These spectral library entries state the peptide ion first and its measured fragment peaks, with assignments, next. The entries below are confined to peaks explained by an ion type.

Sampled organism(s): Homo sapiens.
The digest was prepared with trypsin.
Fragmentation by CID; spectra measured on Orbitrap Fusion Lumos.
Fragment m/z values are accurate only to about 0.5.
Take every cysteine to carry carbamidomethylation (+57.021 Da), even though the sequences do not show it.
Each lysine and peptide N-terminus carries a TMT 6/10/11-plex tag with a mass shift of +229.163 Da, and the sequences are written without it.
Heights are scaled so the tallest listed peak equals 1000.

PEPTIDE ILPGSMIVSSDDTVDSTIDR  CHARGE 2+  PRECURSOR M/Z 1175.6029
BEGIN PEAKS
mz 343.27 height 87 annotation b1
mz 456.40 height 272 annotation b2
mz 591.34 height 334 annotation y5
mz 697.54 height 69 annotation b5
mz 805.49 height 29 annotation y7
mz 828.53 height 102 annotation b6
mz 906.59 height 265 annotation y8
mz 941.71 height 125 annotation b7
mz 1021.59 height 248 annotation y9
mz 1040.75 height 203 annotation b8
mz 1127.75 height 50 annotation b9
mz 1136.65 height 64 annotation y10
mz 1166.65 height 31 annotation p-H2O++
mz 1223.69 height 79 annotation y11
mz 1292.64 height 38 annotation y12-H2O
mz 1310.72 height 302 annotation y12
mz 1329.90 height 260 annotation b11
mz 1409.78 height 226 annotation y13
mz 1410.84 height 30 annotation y13 iso1
mz 1444.93 height 253 annotation b12
mz 1522.81 height 89 annotation y14
mz 1523.78 height 35 annotation y14 iso1
mz 1644.95 height 56 annotation b14
mz 1653.89 height 65 annotation y15
mz 1654.93 height 29 annotation y15 iso1
mz 1740.91 height 27 annotation y16
mz 1741.95 height 34 annotation b15-H2O
mz 1759.97 height 428 annotation b15
mz 1761.00 height 40 annotation b15 iso1
mz 1797.91 height 73 annotation y17
mz 1876.95 height 89 annotation y18-H2O
mz 1894.94 height 1000 annotation y18
mz 1896.03 height 135 annotation y18 iso1
END PEAKS
Estimated confidence: secure, 99%